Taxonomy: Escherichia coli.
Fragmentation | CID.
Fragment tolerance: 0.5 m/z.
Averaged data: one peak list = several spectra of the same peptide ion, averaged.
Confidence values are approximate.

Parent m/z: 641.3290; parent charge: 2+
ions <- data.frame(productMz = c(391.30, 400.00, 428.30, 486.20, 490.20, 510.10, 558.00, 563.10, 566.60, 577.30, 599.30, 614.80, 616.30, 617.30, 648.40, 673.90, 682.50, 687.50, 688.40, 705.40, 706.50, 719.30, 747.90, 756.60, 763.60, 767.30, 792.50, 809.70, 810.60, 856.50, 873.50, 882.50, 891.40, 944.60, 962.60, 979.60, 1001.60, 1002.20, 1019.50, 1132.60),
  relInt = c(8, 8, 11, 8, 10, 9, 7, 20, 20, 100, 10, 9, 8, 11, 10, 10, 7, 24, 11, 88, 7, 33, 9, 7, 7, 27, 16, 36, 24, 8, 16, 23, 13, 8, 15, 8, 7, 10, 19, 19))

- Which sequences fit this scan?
  SALQYAASVAGLM 0.99

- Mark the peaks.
  y6 at 577.30; b7 at 705.40; y8 at 719.30; y9 at 882.50; b5 at 563.10; b12 at 1132.60; b11 at 1019.50; b8 at 792.50; b9-H2O at 873.50; b10 at 962.60; b9 at 891.40; b6-NH3 at 617.30; y7 at 648.40; y5 at 490.20; b6-H2O at 616.30; b4 at 400.00; y4 at 391.30; b10-H2O at 944.60; b11-H2O at 1001.60; b7 isotope at 706.50